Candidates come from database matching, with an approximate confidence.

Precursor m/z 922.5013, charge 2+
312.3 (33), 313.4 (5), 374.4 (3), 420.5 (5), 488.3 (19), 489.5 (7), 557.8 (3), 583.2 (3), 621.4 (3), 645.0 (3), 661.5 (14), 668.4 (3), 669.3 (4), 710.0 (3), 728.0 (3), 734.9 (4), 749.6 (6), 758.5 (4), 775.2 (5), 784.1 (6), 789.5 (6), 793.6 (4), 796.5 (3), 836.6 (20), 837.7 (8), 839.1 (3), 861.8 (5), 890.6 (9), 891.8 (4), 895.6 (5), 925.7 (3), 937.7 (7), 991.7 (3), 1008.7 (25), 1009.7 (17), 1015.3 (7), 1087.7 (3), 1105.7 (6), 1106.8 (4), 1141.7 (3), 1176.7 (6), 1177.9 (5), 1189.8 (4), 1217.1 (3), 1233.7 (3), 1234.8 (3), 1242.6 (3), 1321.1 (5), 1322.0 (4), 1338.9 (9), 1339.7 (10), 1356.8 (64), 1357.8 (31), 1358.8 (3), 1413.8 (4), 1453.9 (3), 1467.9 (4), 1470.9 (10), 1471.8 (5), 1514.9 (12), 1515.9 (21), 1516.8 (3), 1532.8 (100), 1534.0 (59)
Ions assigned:
  312.3 y3
  668.4 y7
  937.7 y10
  1356.8 y15
  1470.9 y16
  374.4 b3
  488.3 b4
  1176.7 b12
  1233.7 b13
  1532.8 b16
  1338.9 y15-H2O
  1453.9 y16-NH3
  890.6 b9-NH3
  991.7 b10-NH3
  1413.8 b15-H2O
  1514.9 b16-H2O
  1515.9 b16-NH3
  836.6 b8 or y9
  1008.7 b10 or y11
  489.5 b4 isotope
  1357.8 y15 isotope
  1471.8 y16 isotope
  1516.8 b16-NH3 isotope
  1534.0 b16 isotope
Hits:
  FILNPPGPATPAGPTTPPV (99%)
Molecular formula: C87H134N20O24 | Calculated mass: 1842.9880 Da | Intensity explained: 70% | Bond coverage: 6 of 18 | Order not fixed by the main ion series: F1-L3, P5-A9, T10-A12, P14-T16, P17-V19

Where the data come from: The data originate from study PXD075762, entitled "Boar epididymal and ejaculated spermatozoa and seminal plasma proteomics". Taxonomy: Sus scrofa domesticus. Recorded for this sample: strain: Pietrain; material: ejaculated spermatozoa; health: mature fertile; fraction: gel band 3; extract: SDS extraction, SDS-PAGE in-gel tryptic digest. Cleavage enzyme: trypsin. Precursors were fragmented using CID; instrument: LTQ Orbitrap Velos. Low-resolution MS/MS; allow 0.5 m/z on fragment masses.